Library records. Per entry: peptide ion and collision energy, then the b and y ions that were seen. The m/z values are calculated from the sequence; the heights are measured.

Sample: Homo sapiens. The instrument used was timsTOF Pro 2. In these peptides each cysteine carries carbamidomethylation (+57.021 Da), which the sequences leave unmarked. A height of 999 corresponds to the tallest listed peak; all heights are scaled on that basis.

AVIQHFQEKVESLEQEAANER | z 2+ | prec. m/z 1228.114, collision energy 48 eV
696.383 999 b6
817.380 723 y7
953.484 255 b8
1275.581 893 y11
1309.690 234 b11

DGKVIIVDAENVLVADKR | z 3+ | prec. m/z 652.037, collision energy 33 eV
301.151 330 b3
303.214 951 y2
363.231 446 b7^2+
400.219 398 b4
418.241 116 y3
420.745 553 b8^2+
456.263 417 b9^2+
457.775 630 y8^2+
489.278 407 y4
513.303 679 b5
557.814 116 y10^2+
577.806 262 b11^2+
588.346 640 y5
626.387 524 b6
627.340 979 b12^2+
664.862 116 y12^2+
701.430 970 y6
721.404 504 y13^2+
725.456 999 b7
777.946 650 y14^2+
840.483 495 b8
914.542 485 y8
1040.562 194 b10
1043.584 223 y9
1114.621 398 y10
1154.605 223 b11
1328.717 126 y12

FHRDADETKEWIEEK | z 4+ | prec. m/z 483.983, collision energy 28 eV
371.667 641 b6^2+
405.198 778 y3
518.282 410 y4
615.281 999 b10^2+
627.300 242 b5
742.327 389 b6
833.404 105 y6
961.499 105 y7

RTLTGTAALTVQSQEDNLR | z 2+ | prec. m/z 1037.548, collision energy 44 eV
402.246 272 y3
517.273 999 y4
774.374 736 y6
1213.690 350 b12
1557.823 88 b15

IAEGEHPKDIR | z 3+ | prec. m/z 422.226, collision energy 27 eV
288.203 541 y2
383.222 197 y6^2+
403.230 271 y3
476.254 256 y8^2+
531.325 266 y4
540.775 143 y9^2+
576.294 251 y10^2+
628.378 999 y5
951.501 98 y8

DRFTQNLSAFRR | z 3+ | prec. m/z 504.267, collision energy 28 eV
260.629 630 b4^2+
272.135 676 b2
318.682 154 y5^2+
496.275 968 y8^2+
520.251 338 b4
546.799 338 y9^2+
549.326 707 y4
620.333 860 y10^2+
636.358 999 y5
648.310 154 b5
668.841 553 b11^2+
762.353 569 b6
875.437 154 b7
962.469 353 b8

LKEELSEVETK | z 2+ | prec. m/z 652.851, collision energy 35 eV
242.186 473 b2
248.160 257 y2
371.229 853 b3
377.203 169 y3
476.271 456 y4
500.271 269 b4
605.314 479 y5
613.356 526 b5
692.346 596 y6
700.388 58 b6
805.430 251 y7
829.430 187 b7
928.499 374 b8
934.473 234 y8
1057.541 175 b9
1063.515 999 y9
1158.589 64 b10
1191.610 58 y10

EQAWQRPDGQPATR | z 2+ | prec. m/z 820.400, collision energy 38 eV
444.257 306 y4
629.337 999 y6
799.385 247 b6
841.416 740 y8
1011.464 928 b8
1196.544 564 b10

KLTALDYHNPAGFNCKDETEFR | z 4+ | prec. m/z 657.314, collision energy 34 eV
322.187 999 y2
451.230 125 y3
527.355 312 b5
528.777 500 b9^2+
542.740 510 y8^2+
552.278 884 y4
612.822 437 b11^2+
641.333 114 b12^2+
642.382 572 b6
673.296 572 y10^2+
681.320 291 y5
701.806 603 y11^2+
737.325 354 y12^2+
771.889 448 b14^2+
785.851 125 y13^2+
796.347 562 y6
805.445 427 b7
842.873 406 y14^2+
911.402 718 y15^2+
924.442 239 y7
942.504 624 b8
1050.447 312 y17^2+
1056.547 125 b9
1084.473 104 y8
1106.990 229 y18^2+
1198.516 250 y9
1402.606 104 y11
1473.643 104 y12
1570.695 270 y13

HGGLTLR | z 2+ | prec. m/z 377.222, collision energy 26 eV
252.109 491 b3
288.203 792 y2
466.241 224 b5
559.356 224 y5
579.325 491 b6
616.378 999 y6

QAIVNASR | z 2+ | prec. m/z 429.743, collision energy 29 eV
262.151 358 y2
333.188 179 y3
447.231 999 y4
546.299 484 y5
659.383 315 y6
730.421 63 y7